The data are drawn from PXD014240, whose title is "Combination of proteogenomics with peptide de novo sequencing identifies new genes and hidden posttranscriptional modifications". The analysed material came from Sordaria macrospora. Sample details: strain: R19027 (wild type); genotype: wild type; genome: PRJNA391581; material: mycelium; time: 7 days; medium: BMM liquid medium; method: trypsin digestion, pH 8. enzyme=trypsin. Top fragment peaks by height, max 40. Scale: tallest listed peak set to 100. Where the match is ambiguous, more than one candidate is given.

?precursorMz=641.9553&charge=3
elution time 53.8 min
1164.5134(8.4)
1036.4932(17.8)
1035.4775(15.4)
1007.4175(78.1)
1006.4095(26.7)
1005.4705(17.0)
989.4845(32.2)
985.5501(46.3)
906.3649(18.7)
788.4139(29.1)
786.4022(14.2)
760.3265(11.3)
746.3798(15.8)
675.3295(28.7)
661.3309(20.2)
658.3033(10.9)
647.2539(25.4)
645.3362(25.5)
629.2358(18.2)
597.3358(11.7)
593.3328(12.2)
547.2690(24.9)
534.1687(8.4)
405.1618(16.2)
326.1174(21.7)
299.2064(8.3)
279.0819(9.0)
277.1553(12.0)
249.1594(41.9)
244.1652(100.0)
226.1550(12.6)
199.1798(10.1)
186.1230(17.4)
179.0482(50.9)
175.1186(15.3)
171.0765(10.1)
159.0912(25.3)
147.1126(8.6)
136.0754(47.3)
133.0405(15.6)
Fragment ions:
147.1126,y1
226.1550,y2-H2O
244.1652,y2
534.1687,b5
547.2690,y5
629.2358,b6-H2O
647.2539,b6
658.3033,y6-NH3
675.3295,y6
760.3265,b7
788.4139,y7
1035.4775,y9
1164.5134,y10
Proposed sequence: TDDSDLLESC[Carbamidomethyl]LQTSDPK (99%)
PTMs: carbamidomethylation on C10
Monoisotopic mass: 1922.8415 Da
Error: +1.3 ppm
Share of listed intensity explained: 32%
Backbone bonds with an ion: 9 of 16
From protein: Small-subunit processome Utp12 domain-containing protein (SMACR_08131, A0A8S8ZJ25)
Order taken from the database: T1-D5, S9-C10, T13-D15